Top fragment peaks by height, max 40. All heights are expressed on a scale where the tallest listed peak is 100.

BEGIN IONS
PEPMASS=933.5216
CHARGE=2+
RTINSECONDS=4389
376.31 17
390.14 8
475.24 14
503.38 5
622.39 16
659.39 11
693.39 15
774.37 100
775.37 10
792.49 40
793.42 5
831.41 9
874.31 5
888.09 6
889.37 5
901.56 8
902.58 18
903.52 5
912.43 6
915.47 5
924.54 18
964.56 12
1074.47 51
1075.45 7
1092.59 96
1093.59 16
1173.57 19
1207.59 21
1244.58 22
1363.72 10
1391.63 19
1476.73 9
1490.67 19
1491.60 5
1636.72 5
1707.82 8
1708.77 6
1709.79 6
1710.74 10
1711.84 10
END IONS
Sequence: [TMT6plex]-C[Carbamidomethyl]LAE[Methyl]NAGDVAFVK[TMT6plex], strong
Calculated mass: 1865.0123 Da; Precursor mass error: +8.8 ppm; Bond coverage: 9 of 12; From protein: Lactotransferrin (LTF, P02788)
Identified fragments:
376.31  y1+
390.14  b1+
475.24  a2+ or y2+
503.38  b2+
622.39  y3+
693.39  y4+
774.37  y5-H2O+
775.37  y5-H2O+ M+1
792.49  y5+
793.42  y5+ M+1
831.41  b5+
889.37  y6-H2O+
902.58  b6+
903.52  b6+ M+1
924.54  p-H2O++
964.56  y7+
1074.47  b8+
1075.45  b8+ M+1
1173.57  b9+
1244.58  b10+
1363.72  y11+
1391.63  b11+
1476.73  y12+
1490.67  b12+
1491.60  b12+ M+1

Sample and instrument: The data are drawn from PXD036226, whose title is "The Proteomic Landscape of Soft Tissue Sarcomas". The sample was obtained from Homo sapiens. FFPE deparaffinisation, heat lysis, FASP trypsin digestion, TMT 11-plex labelling with pooled reference (131C), high-pH reversed-phase fractionation into 10 fractions, nanoLC on C18 50 cm, Orbitrap Fusion Lumos SPS-MS3. Sample details: material: formalin-fixed paraffin-embedded tumour tissue; clinical group: soft tissue sarcoma; mixed: 10 sarcoma patient samples plus pooled reference; fraction: high-pH fraction 05. The sample was digested using trypsin. MS/MS on Orbitrap Fusion Lumos, fragmentation by CID. Fragments were measured at unit resolution, so match them within 0.5 m/z.